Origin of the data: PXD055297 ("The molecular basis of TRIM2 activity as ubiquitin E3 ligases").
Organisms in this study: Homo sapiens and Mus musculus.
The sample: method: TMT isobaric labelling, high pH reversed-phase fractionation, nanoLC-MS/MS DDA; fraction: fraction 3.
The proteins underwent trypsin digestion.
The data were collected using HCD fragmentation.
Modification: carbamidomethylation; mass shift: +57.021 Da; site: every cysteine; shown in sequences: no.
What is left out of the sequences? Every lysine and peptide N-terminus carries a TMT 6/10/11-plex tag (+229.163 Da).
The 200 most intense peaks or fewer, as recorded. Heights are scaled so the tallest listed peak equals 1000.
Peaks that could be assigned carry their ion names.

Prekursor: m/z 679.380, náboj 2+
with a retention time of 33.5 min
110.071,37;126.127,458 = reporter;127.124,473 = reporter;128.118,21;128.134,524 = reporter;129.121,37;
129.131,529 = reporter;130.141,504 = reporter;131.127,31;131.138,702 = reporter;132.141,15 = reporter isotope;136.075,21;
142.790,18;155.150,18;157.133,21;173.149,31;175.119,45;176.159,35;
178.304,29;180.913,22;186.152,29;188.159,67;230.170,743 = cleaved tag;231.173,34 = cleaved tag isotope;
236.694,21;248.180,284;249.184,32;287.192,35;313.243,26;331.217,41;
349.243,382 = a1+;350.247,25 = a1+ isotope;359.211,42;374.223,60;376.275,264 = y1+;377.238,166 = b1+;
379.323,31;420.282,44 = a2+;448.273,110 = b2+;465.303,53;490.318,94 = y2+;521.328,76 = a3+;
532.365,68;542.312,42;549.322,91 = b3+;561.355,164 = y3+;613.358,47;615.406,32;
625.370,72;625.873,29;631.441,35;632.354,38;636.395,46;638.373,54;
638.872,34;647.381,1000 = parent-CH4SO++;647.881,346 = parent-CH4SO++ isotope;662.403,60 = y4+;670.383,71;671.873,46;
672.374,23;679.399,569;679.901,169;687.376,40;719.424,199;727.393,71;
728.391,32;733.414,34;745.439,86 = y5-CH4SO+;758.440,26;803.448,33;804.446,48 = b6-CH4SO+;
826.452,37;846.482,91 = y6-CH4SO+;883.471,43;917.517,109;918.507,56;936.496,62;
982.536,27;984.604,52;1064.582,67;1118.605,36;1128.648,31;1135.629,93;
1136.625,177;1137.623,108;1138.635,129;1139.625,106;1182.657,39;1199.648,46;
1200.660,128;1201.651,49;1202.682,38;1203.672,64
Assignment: FATM[+15.9949]TANK
Probability correct: 0.99
Elemental formula: C54[13C]8H102N12[15N]2O17S | Calculated mass: 1356.7477 Da | Intensity explained: 62% | Neutral mass: 1356.745 Da